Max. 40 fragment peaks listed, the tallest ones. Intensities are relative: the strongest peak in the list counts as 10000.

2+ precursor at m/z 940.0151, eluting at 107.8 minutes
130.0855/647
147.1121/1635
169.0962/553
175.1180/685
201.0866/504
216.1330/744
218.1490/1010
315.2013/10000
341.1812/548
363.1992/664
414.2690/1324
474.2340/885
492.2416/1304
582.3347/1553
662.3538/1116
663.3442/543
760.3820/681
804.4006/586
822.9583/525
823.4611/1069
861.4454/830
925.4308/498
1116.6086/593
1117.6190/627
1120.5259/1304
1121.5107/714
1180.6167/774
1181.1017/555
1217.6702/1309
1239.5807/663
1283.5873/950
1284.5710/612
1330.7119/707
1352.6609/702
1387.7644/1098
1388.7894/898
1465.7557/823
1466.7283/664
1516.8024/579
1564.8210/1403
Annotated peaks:
y1-NH3	130.0855
y1	147.1121
int. PA	169.0962
int. SK	216.1330
y2	218.1490
y3	315.2013
b3	363.1992
y4	414.2690
b4-H2O	474.2340
b4	492.2416
b6	662.3538
y15++	822.9583
y10	1116.6086
y10 13C	1117.6190
y11	1217.6702
b11	1239.5807
b12	1352.6609
y13	1387.7644
b13	1465.7557
y14	1516.8024
b14	1564.8210
Candidate sequences: {"FSKEGLTFDDVLLVPAK": "secure, 99%"}
Mods: none | Formula: C88H139N19O26 | Monoisotopic mass: 1878.0139 Da | Error: +0.9 ppm | Cleavages seen: 11 of 16 | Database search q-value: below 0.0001

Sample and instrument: The sample analysed here came from Bacillus atrophaeus ATCC 9372. Conditions of this sample: strain: ATCC 9372; material: spores; extract: SDS-PAGE single band, trypsin digest. Protein cleavage by trypsin. Instrument for these spectra: Q Exactive HF.